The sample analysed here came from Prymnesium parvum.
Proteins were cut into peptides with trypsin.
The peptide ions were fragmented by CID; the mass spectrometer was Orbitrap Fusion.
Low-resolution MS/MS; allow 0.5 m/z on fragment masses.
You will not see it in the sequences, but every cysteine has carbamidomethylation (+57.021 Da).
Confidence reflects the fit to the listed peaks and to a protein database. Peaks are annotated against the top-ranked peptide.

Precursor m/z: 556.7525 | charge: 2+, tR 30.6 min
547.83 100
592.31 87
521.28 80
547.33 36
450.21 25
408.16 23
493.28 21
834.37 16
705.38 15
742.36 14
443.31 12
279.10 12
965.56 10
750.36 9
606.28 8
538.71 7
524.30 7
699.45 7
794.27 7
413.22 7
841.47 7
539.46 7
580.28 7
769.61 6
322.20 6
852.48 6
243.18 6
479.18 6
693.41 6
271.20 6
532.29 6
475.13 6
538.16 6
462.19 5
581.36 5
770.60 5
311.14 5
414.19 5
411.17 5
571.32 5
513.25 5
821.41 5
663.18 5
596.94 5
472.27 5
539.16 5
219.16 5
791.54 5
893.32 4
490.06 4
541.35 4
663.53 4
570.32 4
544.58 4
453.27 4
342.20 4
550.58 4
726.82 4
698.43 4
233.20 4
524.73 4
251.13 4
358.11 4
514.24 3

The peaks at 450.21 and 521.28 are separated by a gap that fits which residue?
They sit 71.07 apart, and that matches alanine (A) (residue mass 71.04).

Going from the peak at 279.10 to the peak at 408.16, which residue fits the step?
Here the gap is 129.06, a match for glutamate (E) with its residue mass of 129.04.

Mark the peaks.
{"322.20": "y2 +M(+15.99)R", "450.21": "y3 +Q", "521.28": "y4 +A", "592.31": "y5 +A", "705.38": "y6 +I", "834.37": "y7 +E", "279.10": "b2 +YD", "408.16": "b3 +E", "251.13": "a2", "493.28": "a4", "547.83": "parent-18(2+)"}

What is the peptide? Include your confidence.
YDEIAAQM(+15.99)R
P(correct): 99%

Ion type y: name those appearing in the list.
y2, y3, y4, y5, y6 and y7.

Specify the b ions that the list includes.
b2 and b3.

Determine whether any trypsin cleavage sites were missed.
Missed cleavages: none.

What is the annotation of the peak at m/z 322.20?
Peak at m/z 322.20, assigned y2: the last 2 residues (MR), charge 1+.